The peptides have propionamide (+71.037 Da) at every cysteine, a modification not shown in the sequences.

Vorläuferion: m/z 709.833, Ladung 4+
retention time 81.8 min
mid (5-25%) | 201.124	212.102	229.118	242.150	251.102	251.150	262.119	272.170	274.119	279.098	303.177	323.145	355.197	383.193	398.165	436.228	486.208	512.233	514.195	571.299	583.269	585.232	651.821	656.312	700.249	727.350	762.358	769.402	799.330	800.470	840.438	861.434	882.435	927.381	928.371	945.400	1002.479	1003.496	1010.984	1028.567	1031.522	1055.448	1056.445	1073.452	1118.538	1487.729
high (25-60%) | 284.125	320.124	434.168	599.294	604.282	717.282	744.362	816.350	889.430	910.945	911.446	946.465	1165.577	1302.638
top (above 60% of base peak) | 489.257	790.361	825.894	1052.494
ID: DGFNPADVEAGLYGQHLYVWDWQR (99%)
Explained intensity: 85%
Bonds covered: 17 of 23
Protein match: Methanethiol oxidase (SELENBP1, Q2KJ32)
Taxon: Bos taurus
Peak annotations: 201.124 -> internal VE-CO; 212.102 -> internal NP; 229.118 -> internal VE; 242.150 -> internal AGL; 251.150 -> internal HL; 262.119 -> internal FN; 284.125 -> internal PAD; 303.177 -> y2; 320.124 -> b3; 323.145 -> internal GQH; 383.193 -> internal PADV; 398.165 -> internal NPAD; 434.168 -> b4; 436.228 -> internal GQHL; 486.208 -> internal YGQH; 489.257 -> y3; 512.233 -> internal PADVE; 514.195 -> b5-NH3; 583.269 -> internal PADVEA; 585.232 -> b6-NH3; 604.282 -> y4; 651.821 -> y9++; 717.282 -> b7; 744.362 -> y11++; 790.361 -> y5; 799.330 -> b8-NH3; 816.350 -> b8; 825.894 -> y12++; 882.435 -> y13++; 889.430 -> y6; 910.945 -> y14++; 911.446 -> y14++ isotope; 927.381 -> b9-H2O; 928.371 -> b9-NH3; 945.400 -> b9; 946.465 -> y15++; 1002.479 -> y16-NH3++; 1010.984 -> y16++; 1052.494 -> y7; 1055.448 -> b11-H2O; 1056.445 -> b11-H2O isotope; 1073.452 -> b11; 1165.577 -> y8; 1302.638 -> y9; 1487.729 -> y11

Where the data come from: Taxon: Bos taurus. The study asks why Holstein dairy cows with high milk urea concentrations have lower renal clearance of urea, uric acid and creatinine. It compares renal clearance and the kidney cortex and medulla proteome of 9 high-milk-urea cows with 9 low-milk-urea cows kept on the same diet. Conditions of this sample: strain: German Holstein; material: kidney cortex and medulla; medium: total mixed ration, 15% crude protein. Digest: trypsin. Recorded on Q Exactive HF.